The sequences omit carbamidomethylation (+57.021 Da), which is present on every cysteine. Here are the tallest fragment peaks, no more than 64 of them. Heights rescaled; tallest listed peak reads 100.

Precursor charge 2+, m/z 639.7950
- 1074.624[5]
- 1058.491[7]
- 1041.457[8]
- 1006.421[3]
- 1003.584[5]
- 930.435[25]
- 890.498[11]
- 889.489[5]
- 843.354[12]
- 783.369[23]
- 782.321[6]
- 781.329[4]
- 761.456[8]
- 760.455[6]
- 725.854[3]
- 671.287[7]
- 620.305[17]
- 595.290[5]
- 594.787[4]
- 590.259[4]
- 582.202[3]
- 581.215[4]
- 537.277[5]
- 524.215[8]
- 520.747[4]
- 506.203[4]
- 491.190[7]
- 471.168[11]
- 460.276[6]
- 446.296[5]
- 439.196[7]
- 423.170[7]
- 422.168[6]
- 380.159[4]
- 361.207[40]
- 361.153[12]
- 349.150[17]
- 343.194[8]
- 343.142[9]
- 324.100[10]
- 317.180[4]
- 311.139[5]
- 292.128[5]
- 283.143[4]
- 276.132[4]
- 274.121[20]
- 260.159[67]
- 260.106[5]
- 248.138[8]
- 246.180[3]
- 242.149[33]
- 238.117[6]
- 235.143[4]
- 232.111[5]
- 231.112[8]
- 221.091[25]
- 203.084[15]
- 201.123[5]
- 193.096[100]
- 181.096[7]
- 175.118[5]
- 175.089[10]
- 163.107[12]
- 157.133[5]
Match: GYQFYCVTP[Oxidation]K (prob. 75%)
Assignments: 193.096 (a2) | 201.123 (internal VT) | 221.091 (b2) | 232.111 (internal CV-CO) | 242.149 (y2-H2O) | 248.138 (internal QF-CO) | 260.106 (internal CV) | 260.159 (y2) | 276.132 (internal QF) | 283.143 (internal FY-CO) | 292.128 (internal YQ) | 311.139 (internal FY) | 324.100 (internal YC) | 343.142 (internal CVT-H2O) | 343.194 (y3-H2O) | 349.150 (b3) | 361.153 (internal CVT) | 361.207 (y3) | 423.170 (internal YCV) | 439.196 (internal YQF) | 460.276 (y4) | 471.168 (internal FYC) | 520.747 (y8-H2O++) | 524.215 (internal YCVT) | 620.305 (y5) | 783.369 (y6) | 930.435 (y7) | 1058.491 (y8)

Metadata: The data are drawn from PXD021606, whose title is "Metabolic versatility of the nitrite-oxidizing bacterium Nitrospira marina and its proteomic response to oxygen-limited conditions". The origin of the sample is Nitrospira marina Nb-295. Sample details: strain: Nb-295; material: cells. Protease: trypsin. Instrument = Q Exactive.